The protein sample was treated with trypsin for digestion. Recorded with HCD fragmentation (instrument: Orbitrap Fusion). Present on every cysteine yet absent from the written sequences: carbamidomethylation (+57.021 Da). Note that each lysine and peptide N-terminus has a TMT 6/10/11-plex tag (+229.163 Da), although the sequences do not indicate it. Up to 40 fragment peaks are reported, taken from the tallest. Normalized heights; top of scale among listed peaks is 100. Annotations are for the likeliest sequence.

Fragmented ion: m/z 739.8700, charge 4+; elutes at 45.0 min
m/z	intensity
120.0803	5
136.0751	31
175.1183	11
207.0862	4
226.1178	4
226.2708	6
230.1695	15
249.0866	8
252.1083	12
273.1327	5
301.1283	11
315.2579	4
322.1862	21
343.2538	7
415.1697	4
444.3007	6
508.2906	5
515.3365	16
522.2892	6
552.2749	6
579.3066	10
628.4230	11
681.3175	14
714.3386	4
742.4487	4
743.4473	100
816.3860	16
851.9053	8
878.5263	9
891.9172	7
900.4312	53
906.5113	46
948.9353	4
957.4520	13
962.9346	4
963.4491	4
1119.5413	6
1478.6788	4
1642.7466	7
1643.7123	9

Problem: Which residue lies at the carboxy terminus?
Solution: Arginine (R)

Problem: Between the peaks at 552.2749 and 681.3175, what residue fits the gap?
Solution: The observed gap, 129.0426, agrees with the residue mass of glutamate (E), 129.0426.

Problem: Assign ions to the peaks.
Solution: 175.1183 = y1 +R, 322.1862 = y2 +F, 226.1178 = y3++ +E, 552.2749 = y4 +T, 681.3175 = y5 +E, 714.3386 = y9++, 816.3860 = y11++ +GF, 851.9053 = y12++ +A, 900.4312 = y13++ +P, 957.4520 = y14++ +N, 343.2538 = b1 +L, 444.3007 = b2 +T, 515.3365 = b3 +A, 628.4230 = b4 +L, 743.4473 = b5 +D, 906.5113 = b6 +Y, 522.2892 = b7++ +H, 579.3066 = b8++ +N, 891.9172 = y13-NH3++, 948.9353 = y14-NH3++, 315.2579 = a1, 252.1083 = HN internal, 273.1327 = YH-CO internal, 301.1283 = YH internal, 415.1697 = YHN internal, 120.0803 = immonium F, 136.0751 = immonium Y, 230.1695 = cleaved tag

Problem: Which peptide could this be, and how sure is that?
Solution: LTALDYHNPAGFNCKDETEFR, 99%

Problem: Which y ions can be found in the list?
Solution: y1, y2, y3, y4, y5, y9, y11, y12, y13 and y14.

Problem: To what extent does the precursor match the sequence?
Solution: The error is -2.8 ppm, given a calculated m/z of 739.8720.

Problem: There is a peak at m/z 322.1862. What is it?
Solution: Peak at m/z 322.1862, assigned y2: the last 2 residues (FR), charge 1+.

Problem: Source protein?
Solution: RNA transcription, translation and transport factor protein (RTRAF, Q9Y224), residues 6 to 26.